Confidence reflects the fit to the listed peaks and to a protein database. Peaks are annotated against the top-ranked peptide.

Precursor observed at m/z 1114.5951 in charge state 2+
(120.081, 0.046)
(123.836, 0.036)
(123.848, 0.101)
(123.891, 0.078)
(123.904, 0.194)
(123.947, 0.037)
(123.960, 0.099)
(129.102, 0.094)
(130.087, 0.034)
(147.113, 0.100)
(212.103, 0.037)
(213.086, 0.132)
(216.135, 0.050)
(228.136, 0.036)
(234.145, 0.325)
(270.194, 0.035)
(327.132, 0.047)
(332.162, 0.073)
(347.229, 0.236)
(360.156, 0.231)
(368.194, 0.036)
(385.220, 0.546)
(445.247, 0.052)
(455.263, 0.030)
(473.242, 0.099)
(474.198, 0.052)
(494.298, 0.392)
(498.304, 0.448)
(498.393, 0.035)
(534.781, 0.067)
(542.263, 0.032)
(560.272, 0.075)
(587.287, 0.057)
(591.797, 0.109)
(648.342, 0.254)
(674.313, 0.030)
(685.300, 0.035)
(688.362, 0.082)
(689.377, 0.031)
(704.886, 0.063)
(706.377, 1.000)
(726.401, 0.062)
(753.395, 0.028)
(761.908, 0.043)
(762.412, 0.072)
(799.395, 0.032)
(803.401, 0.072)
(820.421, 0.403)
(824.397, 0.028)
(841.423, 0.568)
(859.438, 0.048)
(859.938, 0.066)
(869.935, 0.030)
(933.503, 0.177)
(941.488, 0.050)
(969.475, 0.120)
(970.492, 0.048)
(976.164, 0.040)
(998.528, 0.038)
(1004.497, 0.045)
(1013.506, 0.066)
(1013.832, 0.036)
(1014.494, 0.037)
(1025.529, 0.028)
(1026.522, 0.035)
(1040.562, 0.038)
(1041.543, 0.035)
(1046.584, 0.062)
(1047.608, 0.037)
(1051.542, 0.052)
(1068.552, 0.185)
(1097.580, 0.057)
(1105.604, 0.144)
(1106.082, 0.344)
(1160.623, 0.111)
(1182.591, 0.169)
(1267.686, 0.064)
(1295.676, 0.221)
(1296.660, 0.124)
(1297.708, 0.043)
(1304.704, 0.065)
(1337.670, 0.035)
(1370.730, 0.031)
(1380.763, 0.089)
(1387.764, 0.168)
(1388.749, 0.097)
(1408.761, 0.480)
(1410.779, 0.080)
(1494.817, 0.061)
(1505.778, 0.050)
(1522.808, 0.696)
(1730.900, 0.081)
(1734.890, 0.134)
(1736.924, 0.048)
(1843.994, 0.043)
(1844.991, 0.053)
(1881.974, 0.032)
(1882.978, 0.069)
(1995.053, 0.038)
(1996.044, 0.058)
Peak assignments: 120.081 (imm. F) | 129.102 (y1-H2O) | 130.087 (y1-NH3) | 147.113 (y1) | 212.103 (NP internal) | 213.086 (PD internal) | 216.135 (y2-H2O) | 228.136 (QV internal) | 234.145 (y2) | 270.194 (b2) | 327.132 (NPD internal) | 347.229 (y3) | 360.156 (PDF internal) | 368.194 (b3-NH3) | 385.220 (b3) | 455.263 (QVNL internal) | 473.242 (PDFL internal) | 474.198 (NPDF internal) | 494.298 (y4) | 498.304 (b4) | 534.781 (b9++) | 560.272 (PDFLS internal) | 591.797 (b10++) | 648.342 (b11++) | 685.300 (PMDQVN internal) | 688.362 (y6-H2O) | 704.886 (b12++) | 706.377 (y6) | 726.401 (b6) | 753.395 (b13-NH3++) | 761.908 (b13++) | 762.412 (b13++ iso1) | 803.401 (y7-NH3) | 820.421 (y7) | 824.397 (b7-NH3) | 841.423 (b7) | 859.438 (b15-NH3++) | 859.938 (b15-NH3++ iso1) | 933.503 (y8) | 941.488 (b16++) | 969.475 (b8) | 1040.562 (a9) | 1041.543 (b18++) | 1046.584 (y9) | 1068.552 (b9) | 1106.082 (p-NH3++) | 1160.623 (y10) | 1182.591 (b10) | 1267.686 (a11) | 1295.676 (b11) | 1370.730 (y12-NH3) | 1380.763 (a12) | 1387.764 (y12) | 1408.761 (b12) | 1494.817 (a13) | 1505.778 (b13-NH3) | 1522.808 (b13) | 1730.900 (y15) | 1734.890 (b15) | 1881.974 (b16) | 1882.978 (b16 iso1) | 1995.053 (b17) | 1996.044 (b17 iso1)
First choice: RLDIPMDQVNLLNPDFLSK, 99%
Modified residues: none
Formula: C99H162N26O30S
Share of listed intensity explained: 82%
Bond coverage: 15 of 18
Source protein: Small ribosomal subunit protein bS18 (Amuc_0094, B2ULP5)
Residues: 25-43
Taxon: Akkermansia muciniphila
Stretches of unproven order: R1-L2, P5-M6, P14-D15

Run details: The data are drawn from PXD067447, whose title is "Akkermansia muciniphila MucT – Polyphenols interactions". Species sampled: Akkermansia muciniphila ATCC BAA-835. Conditions of this sample: strain: MucT (ATCC BAA-835); material: cells; medium: basal medium; treatment: vehicle control; time: 12 h. Protease for the digest: trypsin. Measured on Orbitrap Exploris 480 (HCD).